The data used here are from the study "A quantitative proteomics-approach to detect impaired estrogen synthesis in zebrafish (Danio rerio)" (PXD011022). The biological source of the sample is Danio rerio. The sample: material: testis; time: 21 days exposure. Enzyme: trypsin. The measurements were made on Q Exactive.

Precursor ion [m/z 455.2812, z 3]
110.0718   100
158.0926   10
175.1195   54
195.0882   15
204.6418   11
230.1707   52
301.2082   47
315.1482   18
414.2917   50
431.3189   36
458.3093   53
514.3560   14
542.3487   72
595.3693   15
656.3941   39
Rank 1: (+229.16)-ALQNLHGLLR, secure, 99%
Chemical formula: C58[13C]4H107N18[15N]O15 | Precursor error: -5.9 ppm | Share of listed intensity explained: 89% | Bonds covered: 7 of 9 | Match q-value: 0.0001 | Neutral mass: 1362.822 Da | Stretches of unproven order: G7-L9
Explained peaks: y1 175.1195, y4 458.3093, y5 595.3693, b1 301.2082, b2 414.2917, b3 542.3487, b4 656.3941, y1-NH3 158.0926, a3 514.3560, internal HG 195.0882, imm. H 110.0718, cleaved tag 230.1707